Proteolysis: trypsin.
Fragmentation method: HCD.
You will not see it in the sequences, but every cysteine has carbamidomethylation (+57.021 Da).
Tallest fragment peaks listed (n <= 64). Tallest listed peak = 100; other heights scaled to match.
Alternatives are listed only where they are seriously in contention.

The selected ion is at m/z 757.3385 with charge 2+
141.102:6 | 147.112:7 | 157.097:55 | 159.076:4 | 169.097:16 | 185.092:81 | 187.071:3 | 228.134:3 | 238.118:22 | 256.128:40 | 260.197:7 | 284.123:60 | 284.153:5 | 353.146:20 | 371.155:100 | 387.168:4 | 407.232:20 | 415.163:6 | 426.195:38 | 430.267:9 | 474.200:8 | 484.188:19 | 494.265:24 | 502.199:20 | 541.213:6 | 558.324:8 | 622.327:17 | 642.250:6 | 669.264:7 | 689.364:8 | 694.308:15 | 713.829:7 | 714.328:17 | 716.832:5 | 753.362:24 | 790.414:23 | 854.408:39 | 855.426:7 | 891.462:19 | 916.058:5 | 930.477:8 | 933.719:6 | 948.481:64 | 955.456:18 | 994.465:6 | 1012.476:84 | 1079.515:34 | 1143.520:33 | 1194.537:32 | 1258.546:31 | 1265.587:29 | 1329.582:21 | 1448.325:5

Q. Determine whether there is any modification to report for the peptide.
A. Yes. The peptide carries the following: oxidation on M12.

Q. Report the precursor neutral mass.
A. The value is 1512.662 Da, the product of (m/z − 1.00728) and 2.

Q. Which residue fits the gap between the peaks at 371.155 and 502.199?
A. The peaks are 131.044 apart, matching methionine (M) with residue mass 131.040.

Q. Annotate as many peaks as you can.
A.
m/z 147.112: y1
m/z 260.197: y2
m/z 407.232: y3
m/z 494.265: y4
m/z 622.327: y5
m/z 753.362: y6
m/z 854.408: y7
m/z 955.456: y8
m/z 1012.476: y9
m/z 1143.520: y10
m/z 1258.546: y11
m/z 1329.582: y12
m/z 185.092: b2
m/z 256.128: b3
m/z 371.155: b4
m/z 502.199: b5
m/z 430.267: y4-64
m/z 558.324: y5-64
m/z 689.364: y6-64
m/z 790.414: y7-64
m/z 891.462: y8-64
m/z 948.481: y9-64
m/z 994.465: y9-18
m/z 1079.515: y10-64
m/z 1265.587: y12-64
m/z 238.118: b3-18
m/z 353.146: b4-18
m/z 484.188: b5-18
m/z 642.250: b7-18
m/z 157.097: a2
m/z 228.134: a3
m/z 474.200: a5
m/z 141.102: internal PA-28
m/z 159.076: internal GT
m/z 169.097: internal PA
m/z 187.071: internal AD
m/z 284.123: internal PAD
m/z 415.163: internal PADM

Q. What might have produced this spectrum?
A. SPADMGTTMQSM[+15.9949]LK
Confidence: 99%

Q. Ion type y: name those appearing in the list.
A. y1, y2, y3, y4, y5, y6, y7, y8, y9, y10, y11 and y12.